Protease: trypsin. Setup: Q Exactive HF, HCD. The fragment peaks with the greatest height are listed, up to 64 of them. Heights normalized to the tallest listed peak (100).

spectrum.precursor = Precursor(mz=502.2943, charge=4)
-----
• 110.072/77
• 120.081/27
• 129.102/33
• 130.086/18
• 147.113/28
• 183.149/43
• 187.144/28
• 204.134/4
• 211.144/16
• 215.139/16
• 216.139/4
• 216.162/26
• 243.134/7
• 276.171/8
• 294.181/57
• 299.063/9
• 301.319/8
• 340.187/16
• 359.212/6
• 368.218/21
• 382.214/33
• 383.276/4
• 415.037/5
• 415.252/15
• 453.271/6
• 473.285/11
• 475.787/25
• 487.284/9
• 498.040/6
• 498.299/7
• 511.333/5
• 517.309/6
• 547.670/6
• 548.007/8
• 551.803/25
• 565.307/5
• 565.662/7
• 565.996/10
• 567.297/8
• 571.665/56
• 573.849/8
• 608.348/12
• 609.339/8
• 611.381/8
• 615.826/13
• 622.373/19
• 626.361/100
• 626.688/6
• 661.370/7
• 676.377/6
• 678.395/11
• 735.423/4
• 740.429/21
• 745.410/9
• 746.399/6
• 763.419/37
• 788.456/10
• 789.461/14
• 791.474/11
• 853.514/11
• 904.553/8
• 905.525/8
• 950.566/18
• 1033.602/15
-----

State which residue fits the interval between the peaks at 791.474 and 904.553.
Delta = 113.079; match: leucine or isoleucine (L/I) (residue mass 113.084).

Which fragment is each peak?
626.361: b6, 110.072: immonium H, 294.181: y2, 571.665: b15^3, 183.149: PI-CO internal, 763.419: b7, 382.214: b7^2, 129.102: y1-H2O, 147.113: y1, 120.081: immonium F, 551.803: b10^2, 622.373: y10^2, 130.086: y1-NH3, 211.144: PI internal, 215.139: IE-CO internal, 340.187: PIE internal, 415.252: y10^3, 1033.602: y8, 608.348: b11^2, 678.395: y5, 791.474: y6, 487.284: b9^2, 745.410: b7-H2O, 276.171: y2-H2O, 904.553: y7, 609.339: b6-NH3, 573.849: y9^2, 498.299: LLRD internal, 243.134: IE internal, 661.370: y5-NH3, 453.271: PIEL internal, 746.399: b7-NH3, 517.309: y8^2, 498.040: prec-NH3^4, 511.333: b5, 565.307: y4, 383.276: b3, 735.423: a7

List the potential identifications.
RLLAGDHPIELLLRDFK, probability 0.99

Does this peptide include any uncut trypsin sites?
2, after R1 and R14.

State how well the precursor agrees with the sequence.
The error is +0.4 ppm, given a calculated m/z of 502.2941.